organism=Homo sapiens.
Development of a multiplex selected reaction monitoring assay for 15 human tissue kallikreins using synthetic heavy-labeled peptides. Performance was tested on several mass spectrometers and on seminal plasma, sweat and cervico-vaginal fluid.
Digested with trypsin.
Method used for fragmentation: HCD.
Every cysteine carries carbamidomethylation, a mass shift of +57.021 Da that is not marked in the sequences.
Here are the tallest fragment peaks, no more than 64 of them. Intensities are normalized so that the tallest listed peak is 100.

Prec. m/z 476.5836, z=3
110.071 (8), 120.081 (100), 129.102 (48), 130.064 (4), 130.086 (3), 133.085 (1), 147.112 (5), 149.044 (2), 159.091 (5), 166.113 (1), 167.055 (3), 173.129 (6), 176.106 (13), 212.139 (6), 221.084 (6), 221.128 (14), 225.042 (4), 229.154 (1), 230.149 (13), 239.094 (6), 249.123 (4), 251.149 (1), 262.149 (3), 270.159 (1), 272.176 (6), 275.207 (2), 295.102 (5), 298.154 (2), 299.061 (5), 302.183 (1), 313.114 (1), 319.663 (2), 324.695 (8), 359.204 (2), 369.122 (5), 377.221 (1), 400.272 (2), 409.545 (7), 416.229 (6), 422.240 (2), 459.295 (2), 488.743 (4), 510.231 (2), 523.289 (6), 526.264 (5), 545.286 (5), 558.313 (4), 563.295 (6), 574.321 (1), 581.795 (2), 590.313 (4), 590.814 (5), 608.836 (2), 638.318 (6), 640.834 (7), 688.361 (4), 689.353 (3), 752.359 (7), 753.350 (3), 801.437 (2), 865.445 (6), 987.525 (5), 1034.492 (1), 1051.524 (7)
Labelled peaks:
  147.11 y1+ +K
  275.21 y2+ +K
  422.24 y3+ +M(ox)
  523.29 y4+ +T
  262.15 y4++
  638.32 y5+ +D
  319.66 y5++
  752.36 y6+ +N
  865.45 y7+ +I
  1051.52 y8+ +W
  526.26 y8++
  590.31 y9++ +K
  640.83 y10++ +T
  249.12 b2+ +FT
  377.22 b3+ +K
  563.30 b4+ +W
  129.10 y1-H2O+
  130.09 y1-NH3+
  459.30 y4-CH4SO+
  230.15 y4-CH4SO++
  574.32 y5-CH4SO+
  688.36 y6-CH4SO+
  987.53 y8-CH4SO+
  1034.49 y8-NH3+
  558.31 y9-CH4SO++
  581.80 y9-NH3++
  608.84 y10-CH4SO++
  359.20 b3-H2O+
  545.29 b4-H2O+
  221.13 a2+
  416.23 int TKW
  120.08 F immonium
  159.09 W immonium
  590.81 y9++ M+1
Top candidate: FTKWINDTM(ox)KK
Probability: 99%
Share of listed intensity explained: 70%
Cleavages seen: 10 of 10
Species: Homo sapiens
Residues the ladder does not order: none